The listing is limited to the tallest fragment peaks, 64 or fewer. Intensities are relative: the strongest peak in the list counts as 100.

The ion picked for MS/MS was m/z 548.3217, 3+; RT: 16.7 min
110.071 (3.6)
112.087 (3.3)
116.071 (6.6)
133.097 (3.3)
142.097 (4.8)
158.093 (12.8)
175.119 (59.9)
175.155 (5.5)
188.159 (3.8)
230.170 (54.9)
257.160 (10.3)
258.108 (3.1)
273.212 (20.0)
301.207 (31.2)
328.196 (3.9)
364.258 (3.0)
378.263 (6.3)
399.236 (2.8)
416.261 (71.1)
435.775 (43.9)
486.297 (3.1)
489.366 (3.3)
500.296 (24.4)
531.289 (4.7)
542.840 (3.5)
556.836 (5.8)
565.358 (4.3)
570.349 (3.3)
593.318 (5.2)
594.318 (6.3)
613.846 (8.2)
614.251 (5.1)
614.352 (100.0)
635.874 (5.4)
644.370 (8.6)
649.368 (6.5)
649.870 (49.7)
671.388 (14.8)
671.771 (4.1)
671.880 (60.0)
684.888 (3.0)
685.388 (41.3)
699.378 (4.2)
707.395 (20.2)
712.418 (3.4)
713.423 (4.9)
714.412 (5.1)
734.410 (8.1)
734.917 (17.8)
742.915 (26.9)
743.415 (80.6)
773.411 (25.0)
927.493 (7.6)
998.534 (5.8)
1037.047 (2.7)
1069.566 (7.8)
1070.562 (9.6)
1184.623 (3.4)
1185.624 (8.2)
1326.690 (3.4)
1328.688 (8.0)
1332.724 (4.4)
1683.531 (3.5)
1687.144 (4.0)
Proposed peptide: [TMT6plex]-APK[TMT6plex]DEIDAAVR (prob. 99%)
Elemental formula: C66[13C]8H125N17[15N]2O22; Cleavages seen: 9 of 10; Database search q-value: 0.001; Protein match: Tryptophan--tRNA ligase, cytoplasmic (WARS, E1C2Z5); Location: 36-46; Observed mass: 1641.943 Da; Order taken from the database: P2-K3
Ions assigned:
  175.12 y1
  416.26 y4
  531.29 y5
  644.37 y6
  773.41 y7
  671.88 y10^2
  301.21 b1
  378.26 b3^2
  435.78 b4^2
  500.30 b5^2
  556.84 b6^2
  614.35 b7^2
  649.87 b8^2
  685.39 b9^2
  734.92 b10^2
  158.09 y1-NH3
  257.16 y2-NH3
  328.20 y3-NH3
  399.24 y4-NH3
  273.21 a1
  258.11 internal DAA
  927.49 internal PK[TMT6plex]DEID
  112.09 immonium R-NH3
  230.17 whole tag

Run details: Material from Gallus gallus was analysed. Recorded for this sample: strain: specific-pathogen-free chicken; material: bursa of Fabricius; fraction: 8. Protease for the digest: trypsin. Fragmentation was carried out by HCD, with Q Exactive Plus as the instrument.